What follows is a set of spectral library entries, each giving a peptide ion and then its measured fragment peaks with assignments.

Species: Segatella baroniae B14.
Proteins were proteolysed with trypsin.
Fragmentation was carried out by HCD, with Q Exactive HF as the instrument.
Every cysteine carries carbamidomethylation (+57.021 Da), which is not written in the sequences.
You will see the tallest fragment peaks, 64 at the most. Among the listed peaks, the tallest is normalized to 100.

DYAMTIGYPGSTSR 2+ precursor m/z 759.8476
> 120.08 = 4
> 129.10 = 6
> 136.08 = 13 <immonium Y>
> 147.11 = 7
> 159.11 = 20
> 169.10 = 10
> 175.12 = 6 <y1>
> 185.16 = 16
> 187.11 = 38
> 201.12 = 9
> 202.08 = 6
> 213.16 = 10
> 223.14 = 6
> 226.15 = 6
> 244.17 = 27
> 251.10 = 27 <a2>
> 268.16 = 100
> 279.10 = 37 <b2>
> 282.18 = 7
> 286.12 = 6
> 286.18 = 34
> 300.19 = 13
> 310.18 = 4
> 341.18 = 6
> 350.13 = 32 <b3>
> 351.20 = 4
> 355.20 = 5
> 358.21 = 18
> 369.21 = 9
> 371.26 = 8
> 373.21 = 4
> 399.26 = 5
> 433.17 = 6
> 455.22 = 12
> 472.25 = 34
> 519.22 = 4
> 546.26 = 4
> 564.21 = 6 <b5-H2O>
> 568.31 = 4
> 585.34 = 24
> 587.28 = 7 <y6-NH3>
> 604.30 = 49 <y6>
> 632.29 = 5
> 633.29 = 4
> 650.31 = 4
> 677.31 = 4
> 732.40 = 29
> 742.40 = 6
> 743.39 = 7
> 767.37 = 12 <y7>
> 824.39 = 69 <y8>
> 833.45 = 30
> 920.48 = 35
> 937.47 = 25 <y9>
> 1017.50 = 8
> 1034.52 = 39
> 1038.52 = 28 <y10>
> 1103.55 = 7
> 1104.53 = 21
> 1121.56 = 92
> 1169.56 = 9 <y11>
> 1217.62 = 8
> 1234.64 = 34
> 1333.72 = 4
ID confidence: 99%